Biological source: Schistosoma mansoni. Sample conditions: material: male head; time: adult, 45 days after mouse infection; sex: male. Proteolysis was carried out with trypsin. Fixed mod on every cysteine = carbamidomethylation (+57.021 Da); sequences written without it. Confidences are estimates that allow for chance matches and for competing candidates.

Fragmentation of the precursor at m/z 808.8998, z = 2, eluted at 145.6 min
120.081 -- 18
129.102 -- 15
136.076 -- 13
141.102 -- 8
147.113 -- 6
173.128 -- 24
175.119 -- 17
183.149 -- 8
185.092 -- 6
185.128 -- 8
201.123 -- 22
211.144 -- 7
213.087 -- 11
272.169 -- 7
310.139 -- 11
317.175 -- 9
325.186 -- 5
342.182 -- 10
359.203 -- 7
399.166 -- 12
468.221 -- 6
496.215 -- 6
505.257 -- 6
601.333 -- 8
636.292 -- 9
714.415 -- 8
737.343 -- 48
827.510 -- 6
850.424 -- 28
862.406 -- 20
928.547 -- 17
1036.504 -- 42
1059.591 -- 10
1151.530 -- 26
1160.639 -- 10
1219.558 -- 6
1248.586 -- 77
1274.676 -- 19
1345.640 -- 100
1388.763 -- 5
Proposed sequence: SIAPPDWITMCVAR
Match confidence: 99%
Modified residues: only the fixed ones | Formula: C71H113N19O20S2 | Calculated monoisotopic mass: 1615.7851 Da | Precursor mass error: -0.0 ppm | Matched intensity: 67% | Backbone bonds with an ion: 10 of 13 | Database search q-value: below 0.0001 | Precursor neutral mass: 1615.785 Da | Order not shown by the fragments: S1-I2, C11-A13
Annotated peaks: 173.13 is a2, 175.12 is y1, 185.09 is internal PD-CO, 185.13 is internal IA, 201.12 is b2, 213.09 is internal PD, 310.14 is internal PPD, 399.17 is internal PDW, 496.22 is internal PPDW, 505.26 is y4, 636.29 is y5, 737.34 is y6, 850.42 is y7, 1036.50 is y8, 1151.53 is y9, 1248.59 is y10, 1345.64 is y11
Likely co-fragmented peptide: MPLNTMTLIIESPR, 2+, precursor 808.43. Ions: 272.17 is y2, 342.18 is b3, 359.20 is y3, 601.33 is y5, 714.42 is y6, 928.55 is y8, 1059.59 is y9, 1160.64 is y10, 1274.68 is y11